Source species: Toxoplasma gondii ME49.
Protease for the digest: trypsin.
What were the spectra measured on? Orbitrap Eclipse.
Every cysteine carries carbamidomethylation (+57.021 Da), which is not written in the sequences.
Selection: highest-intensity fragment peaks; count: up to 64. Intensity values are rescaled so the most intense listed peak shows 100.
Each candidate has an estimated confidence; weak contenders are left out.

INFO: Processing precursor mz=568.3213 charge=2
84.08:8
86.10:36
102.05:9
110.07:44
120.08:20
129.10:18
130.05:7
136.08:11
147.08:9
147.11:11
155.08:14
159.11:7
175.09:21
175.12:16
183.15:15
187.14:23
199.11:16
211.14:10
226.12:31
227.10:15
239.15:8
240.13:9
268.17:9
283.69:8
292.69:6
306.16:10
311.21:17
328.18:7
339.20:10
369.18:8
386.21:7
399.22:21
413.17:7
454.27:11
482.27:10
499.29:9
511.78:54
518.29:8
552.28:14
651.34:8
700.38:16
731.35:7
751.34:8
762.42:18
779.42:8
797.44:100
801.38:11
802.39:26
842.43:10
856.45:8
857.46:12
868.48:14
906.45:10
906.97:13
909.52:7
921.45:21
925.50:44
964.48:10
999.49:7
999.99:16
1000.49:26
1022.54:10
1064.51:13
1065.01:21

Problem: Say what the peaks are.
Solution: 147.11 [y1 +K] | 700.38 [y6] | 797.44 [y7 +P] | 399.22 [y7^2] | 868.48 [y8 +A] | 925.50 [y9 +G] | 1022.54 [y10 +P] | 511.78 [y10^2] | 211.14 [b2 +LP] | 268.17 [b3 +G] | 339.20 [b4 +A] | 129.10 [y1-18] | 183.15 [a2] | 311.21 [a4] | 226.12 [internal PGA] | 651.34 [internal PPVDLE] | 84.08 [imm. K-17] | 86.10 [imm. L/I] | 102.05 [imm. E]

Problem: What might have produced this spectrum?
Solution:
1) LPGAPPVDLEK 99%
Apparently also in the isolation window: QKEIIPEADESVRPQHSEPLTFER/5 at m/z 567.89, with 175.12 [y1] | 386.21 [b3] | 499.29 [b4] | 552.28 [y4] | 762.42 [y6]